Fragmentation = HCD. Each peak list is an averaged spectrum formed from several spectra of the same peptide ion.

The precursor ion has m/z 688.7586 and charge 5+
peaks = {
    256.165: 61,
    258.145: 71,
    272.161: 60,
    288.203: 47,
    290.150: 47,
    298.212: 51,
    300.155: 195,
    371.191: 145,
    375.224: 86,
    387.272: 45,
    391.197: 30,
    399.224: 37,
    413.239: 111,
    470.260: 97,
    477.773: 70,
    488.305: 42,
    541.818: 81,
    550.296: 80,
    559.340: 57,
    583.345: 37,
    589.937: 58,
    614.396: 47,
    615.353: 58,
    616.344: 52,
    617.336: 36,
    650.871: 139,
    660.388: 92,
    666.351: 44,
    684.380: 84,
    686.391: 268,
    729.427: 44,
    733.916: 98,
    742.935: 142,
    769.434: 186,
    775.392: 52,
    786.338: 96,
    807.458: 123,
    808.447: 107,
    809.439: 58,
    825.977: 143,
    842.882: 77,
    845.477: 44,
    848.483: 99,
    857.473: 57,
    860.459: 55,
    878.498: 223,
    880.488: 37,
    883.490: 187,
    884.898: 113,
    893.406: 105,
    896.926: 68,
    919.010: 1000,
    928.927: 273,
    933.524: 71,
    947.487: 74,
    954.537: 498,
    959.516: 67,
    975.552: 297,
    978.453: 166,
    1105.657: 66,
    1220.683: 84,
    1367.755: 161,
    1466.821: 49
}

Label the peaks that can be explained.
[(288.203, "y2"), (387.272, "y3"), (614.396, "y5"), (729.427, "y6"), (857.473, "y7"), (954.537, "y8"), (477.773, "y8++"), (541.818, "y9++"), (615.353, "y10++"), (650.871, "y11++"), (686.391, "y12++"), (742.935, "y13++"), (878.498, "y16++"), (786.338, "b14++"), (842.882, "b15++"), (893.406, "b16++"), (928.927, "b17++"), (978.453, "b18++"), (1466.821, "y13-H2O"), (733.916, "y13-H2O++"), (884.898, "b16-NH3++"), (256.165, "int(LAA)"), (272.161, "int(TAV)"), (290.150, "int(AAF)")]

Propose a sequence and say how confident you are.
* GSM(ox)DAHEVNSLREEITAVLAAFKPQDQVVLR - 0.99

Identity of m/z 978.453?
That peak, m/z 978.453, is b18++: the first 18 residues (GSMDAHEVNSLREEITAV), charge 2+.

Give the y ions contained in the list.
y2, y3, y5, y6, y7, y8, y9, y10, y11, y12, y13 and y16.

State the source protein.
Probable protease SohB (sohB, P0AG14), residues 110 to 140.

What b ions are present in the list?
b14, b15, b16, b17 and b18.